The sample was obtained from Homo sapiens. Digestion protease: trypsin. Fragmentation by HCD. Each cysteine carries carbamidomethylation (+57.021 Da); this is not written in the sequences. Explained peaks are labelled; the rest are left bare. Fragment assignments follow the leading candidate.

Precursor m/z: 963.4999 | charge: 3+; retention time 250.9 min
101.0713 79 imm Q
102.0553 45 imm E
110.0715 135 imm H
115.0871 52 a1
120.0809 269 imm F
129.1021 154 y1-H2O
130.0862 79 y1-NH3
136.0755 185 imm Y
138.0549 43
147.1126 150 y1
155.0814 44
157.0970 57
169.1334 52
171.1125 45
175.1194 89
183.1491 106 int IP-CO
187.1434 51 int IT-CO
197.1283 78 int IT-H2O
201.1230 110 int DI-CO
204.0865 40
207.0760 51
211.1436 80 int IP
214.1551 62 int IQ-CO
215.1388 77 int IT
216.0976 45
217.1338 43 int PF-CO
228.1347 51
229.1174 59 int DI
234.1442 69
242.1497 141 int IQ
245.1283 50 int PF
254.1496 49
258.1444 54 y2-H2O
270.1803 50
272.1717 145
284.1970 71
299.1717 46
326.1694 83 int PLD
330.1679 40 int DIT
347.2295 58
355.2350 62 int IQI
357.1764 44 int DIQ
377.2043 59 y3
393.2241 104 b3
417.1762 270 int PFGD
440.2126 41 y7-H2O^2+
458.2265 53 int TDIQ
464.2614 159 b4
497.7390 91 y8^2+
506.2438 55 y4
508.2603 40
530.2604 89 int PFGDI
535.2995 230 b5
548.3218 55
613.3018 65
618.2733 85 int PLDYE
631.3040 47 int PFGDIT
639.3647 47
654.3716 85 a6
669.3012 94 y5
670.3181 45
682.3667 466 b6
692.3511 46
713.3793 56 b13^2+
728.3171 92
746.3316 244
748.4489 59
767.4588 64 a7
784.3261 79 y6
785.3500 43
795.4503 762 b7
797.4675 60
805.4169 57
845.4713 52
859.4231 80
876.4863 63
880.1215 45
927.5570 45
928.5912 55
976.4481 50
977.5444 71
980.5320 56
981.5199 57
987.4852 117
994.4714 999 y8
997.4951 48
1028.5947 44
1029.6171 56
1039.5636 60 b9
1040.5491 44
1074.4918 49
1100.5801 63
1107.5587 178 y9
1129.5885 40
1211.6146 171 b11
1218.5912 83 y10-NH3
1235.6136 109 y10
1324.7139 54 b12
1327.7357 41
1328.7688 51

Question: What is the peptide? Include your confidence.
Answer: [+43.0058]-VLHAAFIPFGDITDIQIPLDYETEK - very high

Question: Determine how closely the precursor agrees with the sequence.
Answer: Calculated m/z: 963.4954; error: +4.7 ppm.

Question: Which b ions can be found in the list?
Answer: b3, b4, b5, b6, b7, b9, b11, b12 and b13.